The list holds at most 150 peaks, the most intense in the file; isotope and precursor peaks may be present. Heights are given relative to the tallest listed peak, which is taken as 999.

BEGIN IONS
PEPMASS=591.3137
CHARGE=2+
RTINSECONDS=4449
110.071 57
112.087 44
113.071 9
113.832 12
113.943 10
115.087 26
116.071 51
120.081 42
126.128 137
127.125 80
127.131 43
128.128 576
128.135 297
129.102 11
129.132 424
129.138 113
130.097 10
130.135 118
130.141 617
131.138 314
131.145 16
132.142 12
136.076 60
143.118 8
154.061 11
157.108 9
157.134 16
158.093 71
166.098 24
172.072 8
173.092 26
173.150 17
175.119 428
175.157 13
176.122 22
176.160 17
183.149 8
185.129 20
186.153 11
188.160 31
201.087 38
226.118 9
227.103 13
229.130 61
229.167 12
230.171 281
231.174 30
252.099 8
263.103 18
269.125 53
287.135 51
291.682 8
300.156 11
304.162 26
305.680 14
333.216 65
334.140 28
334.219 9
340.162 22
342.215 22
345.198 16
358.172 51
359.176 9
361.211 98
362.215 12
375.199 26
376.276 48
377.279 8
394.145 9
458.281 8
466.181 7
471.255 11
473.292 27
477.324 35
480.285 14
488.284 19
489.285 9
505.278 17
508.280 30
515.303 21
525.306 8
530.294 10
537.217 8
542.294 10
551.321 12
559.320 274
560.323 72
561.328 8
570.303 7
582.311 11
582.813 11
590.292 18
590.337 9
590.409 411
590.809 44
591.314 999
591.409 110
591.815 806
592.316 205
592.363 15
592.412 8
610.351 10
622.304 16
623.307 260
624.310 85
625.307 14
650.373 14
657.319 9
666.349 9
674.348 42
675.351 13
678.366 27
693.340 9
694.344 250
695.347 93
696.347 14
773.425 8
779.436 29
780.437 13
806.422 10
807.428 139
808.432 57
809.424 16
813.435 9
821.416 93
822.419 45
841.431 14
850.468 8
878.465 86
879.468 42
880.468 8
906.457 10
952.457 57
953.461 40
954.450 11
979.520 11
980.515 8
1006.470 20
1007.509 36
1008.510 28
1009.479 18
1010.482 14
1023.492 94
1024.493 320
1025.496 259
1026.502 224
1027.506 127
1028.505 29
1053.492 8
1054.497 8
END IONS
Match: [+229.1629]-MFDALAER
Posterior probability: 0.99
Could also be: none
Chemical formula: C49[13C]4H85N12[15N]O15S | Mass error: +1.3 ppm | Share of listed intensity explained: 74% | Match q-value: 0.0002 | Observed mass: 1180.613 Da | Order not fixed by the main ion series: none
Identified fragments:
m/z 112.087: R-NH3 immonium
m/z 120.081: F immonium
m/z 126.128: reporter
m/z 127.125: reporter
m/z 127.131: reporter
m/z 128.128: reporter
m/z 128.135: reporter
m/z 129.132: reporter
m/z 129.138: reporter
m/z 130.135: reporter
m/z 130.141: reporter
m/z 131.138: reporter
m/z 131.145: reporter
m/z 132.142: reporter iso1
m/z 157.108: y(1)-H2O
m/z 157.134: int. AL-CO
m/z 158.093: y(1)-NH3
m/z 173.092: int. AE-CO
m/z 175.119: y(1)
m/z 176.122: y(1) iso1
m/z 185.129: int. AL
m/z 201.087: int. AE
m/z 230.171: cleaved tag
m/z 231.174: cleaved tag iso1
m/z 263.103: int. FD
m/z 287.135: y(2)-NH3
m/z 300.156: int. DAL
m/z 304.162: y(2)
m/z 333.216: a(1)
m/z 334.140: int. FDA
m/z 334.219: a(1) iso1
m/z 358.172: y(3)-NH3
m/z 359.176: y(3)-NH3 iso1
m/z 361.211: b(1)
m/z 362.215: b(1) iso1
m/z 375.199: y(3)
m/z 471.255: y(4)-NH3
m/z 480.285: a(2)
m/z 488.284: y(4)
m/z 489.285: y(4) iso1
m/z 508.280: b(2)
m/z 542.294: y(5)-NH3
m/z 559.320: y(5)
m/z 560.323: y(5) iso1
m/z 561.328: y(5) iso2
m/z 582.311: precursor-H2O^2+
m/z 582.813: precursor-H2O^2+ iso1
m/z 591.314: precursor^2+
m/z 591.815: precursor^2+ iso1
m/z 592.316: precursor^2+ iso2
m/z 623.307: b(3)
m/z 624.310: b(3) iso1
m/z 625.307: b(3) iso2
m/z 657.319: y(6)-NH3
m/z 666.349: a(4)
m/z 674.348: y(6)
m/z 675.351: y(6) iso1
m/z 694.344: b(4)
m/z 695.347: b(4) iso1
m/z 696.347: b(4) iso2
m/z 779.436: a(5)
m/z 780.437: a(5) iso1
m/z 807.428: b(5)
m/z 808.432: b(5) iso1
m/z 809.424: b(5) iso2
m/z 821.416: y(7)
m/z 822.419: y(7) iso1
m/z 850.468: a(6)
m/z 878.465: b(6)
m/z 879.468: b(6) iso1
m/z 880.468: b(6) iso2
m/z 979.520: a(7)
m/z 980.515: a(7) iso1
m/z 1007.509: b(7)
m/z 1008.510: b(7) iso1

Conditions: Sampled organism(s): Synechococcus elongatus PCC 7942 = FACHB-805. The sample: strain: PCC 7942; time: dawn; extract: soluble supernatant fraction. The proteins had been digested by trypsin. Spectra were acquired by HCD fragmentation; the instrument was Orbitrap Fusion Lumos.